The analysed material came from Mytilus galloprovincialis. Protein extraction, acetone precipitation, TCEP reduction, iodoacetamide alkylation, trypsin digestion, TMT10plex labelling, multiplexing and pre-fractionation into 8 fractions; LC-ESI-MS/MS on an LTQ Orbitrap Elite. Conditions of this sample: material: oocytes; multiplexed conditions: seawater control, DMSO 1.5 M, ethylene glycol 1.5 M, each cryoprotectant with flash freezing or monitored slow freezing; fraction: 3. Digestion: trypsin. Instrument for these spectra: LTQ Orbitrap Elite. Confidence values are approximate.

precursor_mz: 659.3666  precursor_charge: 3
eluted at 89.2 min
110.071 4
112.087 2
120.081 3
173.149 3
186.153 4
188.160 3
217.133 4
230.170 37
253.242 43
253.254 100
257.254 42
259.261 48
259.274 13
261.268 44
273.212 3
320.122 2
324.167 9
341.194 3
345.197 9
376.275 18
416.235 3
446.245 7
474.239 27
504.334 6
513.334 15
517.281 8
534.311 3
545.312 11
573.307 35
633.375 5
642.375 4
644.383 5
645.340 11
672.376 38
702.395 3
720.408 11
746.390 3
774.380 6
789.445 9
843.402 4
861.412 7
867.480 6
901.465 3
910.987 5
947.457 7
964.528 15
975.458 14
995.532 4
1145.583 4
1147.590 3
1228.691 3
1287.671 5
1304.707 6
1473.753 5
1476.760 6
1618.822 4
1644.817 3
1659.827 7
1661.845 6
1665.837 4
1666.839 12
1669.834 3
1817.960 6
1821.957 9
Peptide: [TMT6plex]-DEVVPSRPFSEQK[TMT6plex] (prob. 0.99)
Mods: a TMT 6/10/11-plex tag on the N-terminus and a TMT 6/10/11-plex tag on K13 | Cleavages seen: 10 of 12 | Source protein: 40S ribosomal protein S3 (MGAL_10B073729, A0A8B6DCE2) | Protein positions: 217-229 | Neutral mass: 1975.078 Da
Peak identities: b4+ = 672.376, whole tag = 230.170, b3+ = 573.307, b2+ = 474.239, y1+ = 376.275, y6+ = 964.528, a3+ = 545.312, y4+ = 720.408, b1+ = 345.197, a2+ = 446.245, y5+ = 867.480, y2+ = 504.334, y9+ = 1304.707, y3+ = 633.375, a4+ = 644.383, b7-NH3+ = 995.532, y10++ = 702.395, F immonium = 120.081, int. PSR = 341.194, R-NH3 immonium = 112.087
Another precursor seems to contribute: [TMT6plex]-GETQESNLVFEHK[TMT6plex] (3+), giving b2+ = 416.235, y2+ = 513.334, b3+ = 517.281, y3+ = 642.375, b4+ = 645.340, b5+ = 774.380, y4+ = 789.445, b6+ = 861.412, b7+ = 975.458